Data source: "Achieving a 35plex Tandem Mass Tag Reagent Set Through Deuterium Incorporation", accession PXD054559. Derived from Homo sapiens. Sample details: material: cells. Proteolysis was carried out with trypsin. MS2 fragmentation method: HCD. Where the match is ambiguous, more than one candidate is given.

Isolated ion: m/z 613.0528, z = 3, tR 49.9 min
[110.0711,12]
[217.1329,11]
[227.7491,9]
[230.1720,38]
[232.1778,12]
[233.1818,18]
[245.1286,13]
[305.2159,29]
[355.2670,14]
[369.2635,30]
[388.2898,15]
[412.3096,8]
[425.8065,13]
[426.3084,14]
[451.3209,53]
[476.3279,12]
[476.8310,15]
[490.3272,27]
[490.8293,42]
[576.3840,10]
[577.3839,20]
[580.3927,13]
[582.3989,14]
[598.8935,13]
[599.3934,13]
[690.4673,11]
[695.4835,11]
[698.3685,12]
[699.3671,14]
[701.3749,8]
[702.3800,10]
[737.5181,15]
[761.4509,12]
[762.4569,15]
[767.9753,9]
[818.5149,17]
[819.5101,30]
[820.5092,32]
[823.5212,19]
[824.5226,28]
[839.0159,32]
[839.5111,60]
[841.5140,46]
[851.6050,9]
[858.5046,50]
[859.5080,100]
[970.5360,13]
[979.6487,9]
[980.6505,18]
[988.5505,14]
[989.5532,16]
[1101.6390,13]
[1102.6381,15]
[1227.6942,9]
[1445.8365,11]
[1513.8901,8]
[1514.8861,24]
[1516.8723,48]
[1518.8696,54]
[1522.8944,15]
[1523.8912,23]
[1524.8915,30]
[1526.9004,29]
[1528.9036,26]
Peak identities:
451.3209,y(1) +K(+304.21)
761.4509,y(3) +FY
858.5046,y(4) +P
737.5181,b(1) +(+304.21)-K(+304.21)
369.2635,b(1)++
425.8065,b(2)++ +I
979.6487,b(3) +E
490.3272,b(3)++
305.2159,intact tag
426.3084,b(2)++ M+1
Assignment: (+304.21)-K(+304.21)IEPFYK(+304.21)
Est. probability: 0.95
PTMs: a TMTpro tag on the N-terminus, a TMTpro tag on K1 and a TMTpro tag on K7; Formula: C70[13C]21H144N12[15N]6O20; Calculated monoisotopic mass: 1836.1331 Da; Intensity explained: 18%; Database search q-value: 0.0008; Order taken from the database: F5-Y6